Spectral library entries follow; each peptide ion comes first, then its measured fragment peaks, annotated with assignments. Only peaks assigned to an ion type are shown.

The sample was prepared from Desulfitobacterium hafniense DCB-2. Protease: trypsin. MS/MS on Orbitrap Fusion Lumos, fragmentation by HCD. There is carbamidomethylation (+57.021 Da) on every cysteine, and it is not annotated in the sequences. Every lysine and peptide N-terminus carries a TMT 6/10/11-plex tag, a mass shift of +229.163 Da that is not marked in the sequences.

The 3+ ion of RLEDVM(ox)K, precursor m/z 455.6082
- (102.056 5) [E immonium]
- (193.641 7) [b1++]
- (230.172 34) [intact tag]
- (314.706 19) [b3++]
- (372.220 100) [b4++]
- (376.279 32) [y1+]
- (386.276 2) [b1+]
- (421.755 4) [b5++]
- (434.275 97) [precursor-CH4SO+++]
- (459.317 57) [y2-CH4SO+]
- (482.333 18) [b2-NH3+]
- (505.305 2) [y2-H2O+]
- (523.316 6) [y2+]
- (558.387 30) [y3-CH4SO+]
- (611.377 17) [b3-NH3+]
- (622.386 2) [y3+]
- (628.404 5) [b3+]
- (673.414 7) [y4-CH4SO+]
- (726.405 51) [b4-NH3+]
- (743.431 22) [b4+]
- (802.457 3) [y5-CH4SO+]
- (825.474 6) [b5-NH3+]
- (842.501 5) [b5+]
- (915.542 3) [y6-CH4SO+]
- (925.538 5) [b6-CH4SO+]
How sure: 98%